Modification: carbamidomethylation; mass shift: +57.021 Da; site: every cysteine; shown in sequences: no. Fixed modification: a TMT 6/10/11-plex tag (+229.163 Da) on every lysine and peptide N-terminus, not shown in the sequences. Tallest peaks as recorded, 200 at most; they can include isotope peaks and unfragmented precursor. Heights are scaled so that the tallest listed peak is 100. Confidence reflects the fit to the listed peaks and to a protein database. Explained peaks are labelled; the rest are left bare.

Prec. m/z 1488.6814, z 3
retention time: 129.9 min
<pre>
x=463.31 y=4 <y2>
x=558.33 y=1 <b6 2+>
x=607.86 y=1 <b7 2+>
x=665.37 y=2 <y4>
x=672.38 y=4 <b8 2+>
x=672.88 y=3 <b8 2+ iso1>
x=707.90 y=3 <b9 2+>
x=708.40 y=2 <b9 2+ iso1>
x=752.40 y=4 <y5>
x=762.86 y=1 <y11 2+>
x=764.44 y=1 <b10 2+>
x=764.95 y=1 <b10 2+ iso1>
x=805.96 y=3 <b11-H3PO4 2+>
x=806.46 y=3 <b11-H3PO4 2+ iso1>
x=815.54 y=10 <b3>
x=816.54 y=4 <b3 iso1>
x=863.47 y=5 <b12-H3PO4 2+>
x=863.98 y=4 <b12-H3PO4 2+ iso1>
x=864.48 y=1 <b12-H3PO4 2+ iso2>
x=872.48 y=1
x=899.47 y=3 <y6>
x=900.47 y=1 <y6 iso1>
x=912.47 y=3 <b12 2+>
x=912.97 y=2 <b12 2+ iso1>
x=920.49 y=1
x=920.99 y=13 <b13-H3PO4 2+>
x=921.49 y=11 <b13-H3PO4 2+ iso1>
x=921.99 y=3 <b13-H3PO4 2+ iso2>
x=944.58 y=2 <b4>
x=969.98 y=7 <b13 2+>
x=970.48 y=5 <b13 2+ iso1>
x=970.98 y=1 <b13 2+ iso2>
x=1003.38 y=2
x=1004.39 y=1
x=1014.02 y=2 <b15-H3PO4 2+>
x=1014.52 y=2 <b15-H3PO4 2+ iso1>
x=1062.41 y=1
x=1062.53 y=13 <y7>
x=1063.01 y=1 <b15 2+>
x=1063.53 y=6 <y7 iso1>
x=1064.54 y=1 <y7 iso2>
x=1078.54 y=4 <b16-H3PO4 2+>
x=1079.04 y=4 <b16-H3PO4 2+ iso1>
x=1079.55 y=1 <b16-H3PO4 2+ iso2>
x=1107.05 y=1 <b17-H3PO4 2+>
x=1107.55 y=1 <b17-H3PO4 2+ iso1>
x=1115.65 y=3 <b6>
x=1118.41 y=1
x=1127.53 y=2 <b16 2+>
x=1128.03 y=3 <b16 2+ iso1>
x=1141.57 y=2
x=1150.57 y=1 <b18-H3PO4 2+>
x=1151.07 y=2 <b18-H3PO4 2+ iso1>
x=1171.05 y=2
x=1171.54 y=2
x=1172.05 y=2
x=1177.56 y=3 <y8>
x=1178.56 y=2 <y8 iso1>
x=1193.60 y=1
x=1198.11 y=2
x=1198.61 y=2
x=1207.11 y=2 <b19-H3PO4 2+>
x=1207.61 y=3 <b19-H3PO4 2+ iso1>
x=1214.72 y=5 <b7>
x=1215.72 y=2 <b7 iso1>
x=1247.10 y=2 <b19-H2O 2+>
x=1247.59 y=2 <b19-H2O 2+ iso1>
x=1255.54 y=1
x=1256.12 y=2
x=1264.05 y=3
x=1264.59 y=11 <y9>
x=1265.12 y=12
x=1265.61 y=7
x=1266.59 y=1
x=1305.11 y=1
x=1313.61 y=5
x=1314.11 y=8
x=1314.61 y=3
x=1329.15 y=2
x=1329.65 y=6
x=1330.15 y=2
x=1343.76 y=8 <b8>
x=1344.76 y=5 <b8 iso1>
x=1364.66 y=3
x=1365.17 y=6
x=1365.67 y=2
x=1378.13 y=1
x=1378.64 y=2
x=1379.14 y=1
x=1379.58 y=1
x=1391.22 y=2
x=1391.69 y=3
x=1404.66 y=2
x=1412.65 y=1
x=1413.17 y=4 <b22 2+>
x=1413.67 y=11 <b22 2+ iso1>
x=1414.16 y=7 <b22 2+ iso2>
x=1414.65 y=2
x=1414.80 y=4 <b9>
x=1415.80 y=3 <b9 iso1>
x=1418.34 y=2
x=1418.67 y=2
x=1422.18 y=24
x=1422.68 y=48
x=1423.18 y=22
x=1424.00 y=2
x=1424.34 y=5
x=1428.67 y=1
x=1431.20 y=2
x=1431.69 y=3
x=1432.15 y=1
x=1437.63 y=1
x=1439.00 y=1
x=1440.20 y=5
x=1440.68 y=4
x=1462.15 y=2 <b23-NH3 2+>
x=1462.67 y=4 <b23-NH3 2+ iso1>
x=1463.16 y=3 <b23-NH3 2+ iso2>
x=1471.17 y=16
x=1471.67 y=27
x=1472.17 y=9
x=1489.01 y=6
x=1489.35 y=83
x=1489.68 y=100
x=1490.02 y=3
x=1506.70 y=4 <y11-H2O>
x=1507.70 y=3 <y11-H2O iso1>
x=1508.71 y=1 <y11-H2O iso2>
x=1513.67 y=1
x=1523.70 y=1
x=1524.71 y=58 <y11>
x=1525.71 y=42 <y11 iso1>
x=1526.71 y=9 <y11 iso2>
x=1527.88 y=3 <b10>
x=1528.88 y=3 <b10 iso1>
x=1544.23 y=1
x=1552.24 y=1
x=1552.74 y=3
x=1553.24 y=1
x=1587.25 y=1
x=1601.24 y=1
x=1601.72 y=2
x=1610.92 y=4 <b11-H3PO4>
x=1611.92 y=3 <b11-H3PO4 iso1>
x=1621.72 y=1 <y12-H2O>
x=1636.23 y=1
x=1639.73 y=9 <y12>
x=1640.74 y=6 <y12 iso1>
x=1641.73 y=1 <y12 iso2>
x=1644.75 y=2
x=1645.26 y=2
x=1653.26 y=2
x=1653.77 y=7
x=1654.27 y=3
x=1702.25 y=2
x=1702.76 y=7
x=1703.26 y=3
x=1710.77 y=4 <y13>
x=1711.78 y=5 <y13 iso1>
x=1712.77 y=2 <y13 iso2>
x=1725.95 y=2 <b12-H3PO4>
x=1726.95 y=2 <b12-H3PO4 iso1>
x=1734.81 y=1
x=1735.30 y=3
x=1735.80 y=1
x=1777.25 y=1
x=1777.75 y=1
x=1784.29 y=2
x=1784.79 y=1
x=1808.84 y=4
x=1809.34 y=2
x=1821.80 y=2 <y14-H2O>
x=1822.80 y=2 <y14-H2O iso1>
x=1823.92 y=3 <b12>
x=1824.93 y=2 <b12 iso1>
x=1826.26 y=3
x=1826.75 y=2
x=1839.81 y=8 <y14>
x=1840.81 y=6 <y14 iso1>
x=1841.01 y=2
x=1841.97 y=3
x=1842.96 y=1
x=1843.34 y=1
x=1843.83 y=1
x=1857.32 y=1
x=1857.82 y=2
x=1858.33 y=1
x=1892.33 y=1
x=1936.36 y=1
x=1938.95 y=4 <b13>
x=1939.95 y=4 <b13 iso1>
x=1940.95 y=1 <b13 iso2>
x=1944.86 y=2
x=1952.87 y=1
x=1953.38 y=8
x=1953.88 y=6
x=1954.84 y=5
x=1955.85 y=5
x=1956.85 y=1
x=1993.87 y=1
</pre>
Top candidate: LKDEGNVEALT[Phospho]DDGEEGSINEADPYSDYFSSDSK, probability 95%
PTMs: phosphorylation on T11 | Molecular formula: C179[13C]12H291N41[15N]3O76P | Matched intensity: 43% | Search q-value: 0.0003 | Protein: P-type Ca(2+) transporter (serca, E1CC12) | Order not fixed by the main ion series: L1-D3, G5-N6, T11-D12, G14-E15, G17-N20, P24-Y25, S31-D32, S33-K34

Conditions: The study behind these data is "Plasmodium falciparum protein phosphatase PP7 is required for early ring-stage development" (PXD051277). The biological source of the sample is Plasmodium falciparum 3D7. Recorded for this sample: strain: 3D7 DiCre PP7-HA:loxP; material: schizonts (saponin-lysed parasite pellet); medium: RPMI 1640 with Albumax II in human erythrocytes; extract: SMOAC phosphopeptide enrichment, basic reversed-phase fractionation; tmt channels: vehicle (DMSO) vs rapamycin-induced PP7 disruption, 5 each; fraction: fraction 4. Protein digestion was performed with trypsin. The fragmentation method was CID, and the measurements were made on Orbitrap Eclipse.